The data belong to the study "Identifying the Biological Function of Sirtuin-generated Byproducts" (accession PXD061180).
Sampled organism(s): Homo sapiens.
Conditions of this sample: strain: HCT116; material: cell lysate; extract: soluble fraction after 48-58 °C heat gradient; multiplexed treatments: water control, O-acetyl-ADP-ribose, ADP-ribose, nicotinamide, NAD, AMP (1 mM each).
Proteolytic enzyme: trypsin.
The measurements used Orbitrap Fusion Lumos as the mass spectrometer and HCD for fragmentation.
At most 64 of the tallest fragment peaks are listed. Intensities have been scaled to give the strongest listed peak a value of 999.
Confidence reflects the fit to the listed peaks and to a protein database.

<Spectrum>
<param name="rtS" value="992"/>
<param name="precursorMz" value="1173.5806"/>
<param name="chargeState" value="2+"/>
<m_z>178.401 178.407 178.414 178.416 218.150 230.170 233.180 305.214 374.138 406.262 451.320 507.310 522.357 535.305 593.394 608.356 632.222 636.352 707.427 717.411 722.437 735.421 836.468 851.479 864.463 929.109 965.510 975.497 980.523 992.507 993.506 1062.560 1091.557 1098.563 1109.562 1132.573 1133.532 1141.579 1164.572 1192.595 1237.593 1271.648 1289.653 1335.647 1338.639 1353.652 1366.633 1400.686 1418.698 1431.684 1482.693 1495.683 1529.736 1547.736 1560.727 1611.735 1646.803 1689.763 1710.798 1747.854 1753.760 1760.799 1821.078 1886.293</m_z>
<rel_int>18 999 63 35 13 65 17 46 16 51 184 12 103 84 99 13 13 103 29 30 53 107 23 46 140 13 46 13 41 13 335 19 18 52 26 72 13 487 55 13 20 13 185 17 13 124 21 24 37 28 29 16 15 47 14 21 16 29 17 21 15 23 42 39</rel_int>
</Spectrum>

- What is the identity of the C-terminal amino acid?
  Lysine, symbol K.

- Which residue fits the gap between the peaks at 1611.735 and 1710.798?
  The interval measures 99.063 and matches valine (V), residue mass 99.068.

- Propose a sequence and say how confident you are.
  [TMTpro]-TETVEEPM[Oxidation]EEEEAAK[TMTpro] (near certain)

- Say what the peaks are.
  tag ion = 305.214, EPM[Oxidation] internal = 374.138, b1 = 406.262, y1 = 451.320, a2 = 507.310, y2 = 522.357, b2 = 535.305, y3 = 593.394, a3 = 608.356, PM[Oxidation]EEE internal = 632.222, b3 = 636.352, a4 = 707.427, b4-H2O = 717.411, y4 = 722.437, b4 = 735.421, a5 = 836.468, y5 = 851.479, b5 = 864.463, a6 = 965.510, b6-H2O = 975.497, y6 = 980.523, b6 = 993.506, y7-H2O = 1091.557, y7 = 1109.562, p-CH4SO²⁺ = 1141.579, p-H2O²⁺ = 1164.572, y8-CH4SO = 1192.595, b8 = 1237.593, y9-CH4SO = 1289.653, y9-H2O = 1335.647, a9 = 1338.639, y9 = 1353.652, b9 = 1366.633, y10-CH4SO = 1418.698, b10-CH4SO = 1431.684, y10 = 1482.693, b10 = 1495.683, y11-CH4SO = 1547.736, b11-CH4SO = 1560.727, y11 = 1611.735, y12-CH4SO = 1646.803, b12-CH4SO = 1689.763, y12 = 1710.798, y13-CH4SO = 1747.854, b12 = 1753.760, b13-CH4SO = 1760.799

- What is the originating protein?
  Endoplasmin (HSP90B1, P14625), residues 286 to 300.

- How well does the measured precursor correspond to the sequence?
  Expected m/z 1173.5793; deviation +1.1 ppm.

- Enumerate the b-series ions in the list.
  b1, b2, b3, b4, b5, b6, b8, b9, b10 and b12.

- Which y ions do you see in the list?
  y1, y2, y3, y4, y5, y6, y7, y9, y10, y11 and y12.